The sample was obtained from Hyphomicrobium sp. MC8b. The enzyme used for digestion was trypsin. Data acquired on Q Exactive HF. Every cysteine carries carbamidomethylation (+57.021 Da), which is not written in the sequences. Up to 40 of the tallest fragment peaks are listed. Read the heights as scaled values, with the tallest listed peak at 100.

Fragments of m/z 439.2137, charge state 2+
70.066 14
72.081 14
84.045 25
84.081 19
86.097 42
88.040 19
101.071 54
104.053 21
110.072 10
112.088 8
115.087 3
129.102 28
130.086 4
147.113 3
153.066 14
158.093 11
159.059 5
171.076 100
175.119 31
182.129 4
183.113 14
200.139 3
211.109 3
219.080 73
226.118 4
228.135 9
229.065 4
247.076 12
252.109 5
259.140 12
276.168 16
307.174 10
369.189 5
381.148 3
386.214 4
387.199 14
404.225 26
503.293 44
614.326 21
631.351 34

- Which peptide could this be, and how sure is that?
  DMQVQTR
Confidence: confident, 99%
Other candidates: none close

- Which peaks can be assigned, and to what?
  72.081 is imm V | 84.045 is imm Q-NH3 | 88.040 is a1 | 101.071 is imm Q | 104.053 is imm M | 112.088 is imm R-NH3 | 158.093 is y1-NH3 | 175.119 is y1 | 200.139 is QV-CO internal | 219.080 is a2 | 228.135 is QV internal | 229.065 is b2-H2O | 247.076 is b2 | 259.140 is y2-NH3 | 276.168 is y2 | 307.174 is y5-H2O++ | 386.214 is y3-H2O | 387.199 is y3-NH3 | 404.225 is y3 | 503.293 is y4 | 614.326 is y5-NH3 | 631.351 is y5

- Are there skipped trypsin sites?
  There are none.

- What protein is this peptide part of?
  C-terminal processing peptidase-3. Serine peptidase. MEROPS family S41A (SAMN04488557_3628, A0A1I7NU60, Hyphomicrobium facile), residues 93 to 99 (not unique: other genes encoding it, 1).